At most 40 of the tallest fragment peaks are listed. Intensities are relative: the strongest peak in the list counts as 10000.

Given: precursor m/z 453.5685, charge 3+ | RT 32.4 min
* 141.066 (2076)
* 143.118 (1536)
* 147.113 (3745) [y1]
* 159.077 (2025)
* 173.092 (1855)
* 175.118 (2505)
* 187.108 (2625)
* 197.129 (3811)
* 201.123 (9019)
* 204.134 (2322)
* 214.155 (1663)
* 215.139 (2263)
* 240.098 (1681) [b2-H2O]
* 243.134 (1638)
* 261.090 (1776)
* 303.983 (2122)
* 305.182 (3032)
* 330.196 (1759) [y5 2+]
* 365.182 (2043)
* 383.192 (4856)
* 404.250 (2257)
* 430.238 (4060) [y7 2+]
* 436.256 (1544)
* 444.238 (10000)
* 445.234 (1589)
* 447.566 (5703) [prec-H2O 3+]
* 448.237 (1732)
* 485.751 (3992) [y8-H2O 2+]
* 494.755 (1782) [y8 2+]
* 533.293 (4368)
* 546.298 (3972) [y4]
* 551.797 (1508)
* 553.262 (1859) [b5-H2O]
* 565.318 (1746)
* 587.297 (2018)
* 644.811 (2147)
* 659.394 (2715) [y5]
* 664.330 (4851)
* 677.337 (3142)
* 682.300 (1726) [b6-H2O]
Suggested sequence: QELEAELDRQK
Match probability: 0.99
Other candidates: none close
Modifications: none; Calculated mass: 1357.6838 Da; Matched intensity: 28%; Source protein: Golgin subfamily A member 5 (GOLGA5, A5D7A5); Protein positions: 530-540; Observed mass: 1357.684 Da; Order not fixed by the main ion series: Q1-L3, A5-E6, D8-Q10

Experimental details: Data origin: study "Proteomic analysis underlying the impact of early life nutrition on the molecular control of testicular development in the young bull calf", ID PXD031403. Species: Bos taurus. Enzyme used for proteolysis: trypsin. MS/MS on Q Exactive, fragmentation by HCD.